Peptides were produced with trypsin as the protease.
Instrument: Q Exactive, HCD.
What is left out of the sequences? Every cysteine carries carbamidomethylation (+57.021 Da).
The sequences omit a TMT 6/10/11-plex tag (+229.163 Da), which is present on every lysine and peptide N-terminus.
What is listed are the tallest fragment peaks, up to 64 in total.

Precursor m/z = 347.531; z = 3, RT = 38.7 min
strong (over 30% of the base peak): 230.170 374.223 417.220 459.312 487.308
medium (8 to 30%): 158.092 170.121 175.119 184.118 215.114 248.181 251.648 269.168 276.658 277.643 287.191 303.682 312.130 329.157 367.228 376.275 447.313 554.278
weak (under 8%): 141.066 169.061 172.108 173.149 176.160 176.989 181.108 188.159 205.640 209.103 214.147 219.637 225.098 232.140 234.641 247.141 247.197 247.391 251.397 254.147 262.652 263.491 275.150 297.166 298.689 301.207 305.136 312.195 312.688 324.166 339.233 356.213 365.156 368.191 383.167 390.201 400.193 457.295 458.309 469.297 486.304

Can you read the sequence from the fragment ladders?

Precursor m/z 347.531, charge 3+, neutral mass 1039.571 Da.

y-ion series, C-terminus onward, starting at 19.018 (water plus a proton):
y1 175.119: +156.101 = R
y2 232.140: +57.021 = G
y4 417.220: +185.080 = a gap that fits A + N, or G + Q (order open)
y5 554.278: +137.058 = H
The whole peptide (MH+) lies 486.30 above the last y ion, matching a gap that fits R + T, after taking off the terminal +229.16 (order open)

From a start of one proton (1.007), the b ions read from the N-terminal end:
b1 287.191: +286.184 = G with the terminal +229.16
b2 374.223: +87.032 = S
b3 487.308: +113.085 = L/I

These steps get as far as GSLH(185.080 Da)GR, leaving the gaps open. Leu and Ile weigh the same, so both are written L.

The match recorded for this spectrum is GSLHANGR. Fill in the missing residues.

AN accounts for the 185.080 gap (calc. 185.080).
Whole peptide: calculated 1039.573 Da, measured 1039.571.

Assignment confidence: very high, 99%
Interpreted peaks: {"175.119": "y1 +R", "232.140": "y2 +G", "417.220": "y4 +AN", "554.278": "y5 +H", "277.643": "y5++", "287.191": "b1 +G", "374.223": "b2 +S", "487.308": "b3 +L", "312.688": "b4++ +H", "158.092": "y1-NH3", "215.114": "y2-NH3", "329.157": "y3-NH3", "400.193": "y4-NH3", "356.213": "b2-H2O", "469.297": "b3-H2O", "303.682": "b4-H2O++", "459.312": "a3", "181.108": "int HA-CO", "209.103": "int HA", "230.170": "whole tag"}